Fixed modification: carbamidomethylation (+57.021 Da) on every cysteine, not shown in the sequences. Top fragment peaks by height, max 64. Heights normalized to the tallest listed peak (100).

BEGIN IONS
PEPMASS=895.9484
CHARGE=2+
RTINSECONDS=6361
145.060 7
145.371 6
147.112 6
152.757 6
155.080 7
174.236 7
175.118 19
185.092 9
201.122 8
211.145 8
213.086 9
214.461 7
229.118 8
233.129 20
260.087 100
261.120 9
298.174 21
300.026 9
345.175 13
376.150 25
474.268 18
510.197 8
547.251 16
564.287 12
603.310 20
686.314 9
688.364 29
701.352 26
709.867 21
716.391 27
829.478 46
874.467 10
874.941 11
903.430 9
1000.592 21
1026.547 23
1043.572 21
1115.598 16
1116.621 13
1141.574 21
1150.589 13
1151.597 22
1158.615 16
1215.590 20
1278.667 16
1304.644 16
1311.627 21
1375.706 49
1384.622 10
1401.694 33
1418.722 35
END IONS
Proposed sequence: SGDLPYDGR(+0.98)LLEEAVR (0.90)
Mods: citrullination on R9 | Elemental formula: C77H123N21O28 | Calculated mass: 1789.8846 Da | Precursor mass error: -1.3 ppm | Backbone bonds with an ion: 10 of 15 | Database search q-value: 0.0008 | From protein: Lipolysis-stimulated lipoprotein receptor (LSR, Q86X29) | Precursor neutral mass: 1789.882 Da
Peak assignments: 145.060 b2, 175.118 y1, 201.122 internal DL-28, 211.145 internal LP, 229.118 internal DL, 233.129 internal PY-28, 260.087 b3, 261.120 internal PY, 376.150 internal PYD, 474.268 y4, 603.310 y5, 701.352 y12-17^2, 709.867 y12^2, 716.391 y6, 829.478 y7, 1026.547 y9-17, 1043.572 y9, 1141.574 y10-17, 1158.615 y10, 1304.644 y11-17, 1401.694 y12-17, 1418.722 y12

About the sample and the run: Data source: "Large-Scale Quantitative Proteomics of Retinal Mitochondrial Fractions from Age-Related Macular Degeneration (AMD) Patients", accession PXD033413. Taxonomy: Homo sapiens. Sample conditions: material: retinal pigment epithelium, organelle-enriched fraction; clinical group: early AMD (Minnesota Grading System stage 2). The proteins were cleaved with trypsin. The peptides were measured on Orbitrap Fusion Lumos.